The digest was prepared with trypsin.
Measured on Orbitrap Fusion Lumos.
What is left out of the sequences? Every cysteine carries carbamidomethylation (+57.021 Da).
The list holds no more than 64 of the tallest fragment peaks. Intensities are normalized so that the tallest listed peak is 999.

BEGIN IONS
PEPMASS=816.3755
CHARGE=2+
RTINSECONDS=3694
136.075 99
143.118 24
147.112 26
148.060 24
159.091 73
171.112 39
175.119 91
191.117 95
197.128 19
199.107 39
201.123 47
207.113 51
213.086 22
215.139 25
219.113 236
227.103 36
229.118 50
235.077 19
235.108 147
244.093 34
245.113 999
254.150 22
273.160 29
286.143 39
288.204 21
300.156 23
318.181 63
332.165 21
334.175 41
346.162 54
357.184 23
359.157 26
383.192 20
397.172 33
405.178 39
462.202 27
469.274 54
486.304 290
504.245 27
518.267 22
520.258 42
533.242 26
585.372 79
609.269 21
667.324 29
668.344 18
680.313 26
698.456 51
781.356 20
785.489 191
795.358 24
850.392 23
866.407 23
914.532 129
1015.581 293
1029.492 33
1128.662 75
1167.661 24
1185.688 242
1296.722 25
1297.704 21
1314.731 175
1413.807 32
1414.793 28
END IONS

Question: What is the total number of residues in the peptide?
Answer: Peptide length = 15 residues.

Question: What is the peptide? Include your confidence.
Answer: YAVWFGGSM(+15.99)LASTPE
How sure: 99%

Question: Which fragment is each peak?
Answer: Y immonium 136.08, y1 148.06, W immonium 159.09, a2 207.11, y2-H2O 227.10, b2 235.11, y2 245.11, internal-M(+15.99)LA 332.17, b3 334.18, y3 346.16, internal-GSM(+15.99)L 405.18, b4 520.26, b5 667.32, b7 781.36, b8-H2O 850.39

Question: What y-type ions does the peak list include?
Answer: y1, y2 and y3.

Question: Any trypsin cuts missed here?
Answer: Missed cleavages: none.